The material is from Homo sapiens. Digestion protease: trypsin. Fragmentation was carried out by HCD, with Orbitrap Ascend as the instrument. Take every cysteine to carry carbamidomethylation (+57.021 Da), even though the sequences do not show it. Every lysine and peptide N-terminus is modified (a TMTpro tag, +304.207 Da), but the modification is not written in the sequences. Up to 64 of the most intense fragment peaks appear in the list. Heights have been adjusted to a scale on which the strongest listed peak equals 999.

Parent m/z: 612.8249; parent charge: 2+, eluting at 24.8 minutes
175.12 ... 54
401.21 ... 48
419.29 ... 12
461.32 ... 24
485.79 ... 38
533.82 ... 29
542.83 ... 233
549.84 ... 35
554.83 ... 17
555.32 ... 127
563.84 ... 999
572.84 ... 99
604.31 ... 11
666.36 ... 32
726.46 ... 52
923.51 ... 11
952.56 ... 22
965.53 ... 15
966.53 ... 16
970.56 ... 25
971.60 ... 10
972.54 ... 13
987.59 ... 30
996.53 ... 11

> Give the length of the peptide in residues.
7 residues.

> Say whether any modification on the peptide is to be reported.
Yes. Modification entry: phosphorylation on S4.

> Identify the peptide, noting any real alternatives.
1. RPVS(ph)PER | 95%

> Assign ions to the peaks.
175.12: y1
401.21: y3
461.32: b1
563.84: precursor-H3PO4²⁺
604.31: precursor-NH3²⁺
666.36: y6-H3PO4
726.46: b4-H3PO4
952.56: b6-H3PO4

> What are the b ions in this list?
b1.

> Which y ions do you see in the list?
y1 and y3.

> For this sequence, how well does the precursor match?
The theoretical m/z is 612.8247, which gives an error of +0.3 ppm.

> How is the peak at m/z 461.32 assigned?
At m/z 461.32 the ion is b1, which denotes the first residue (R), charge 1+.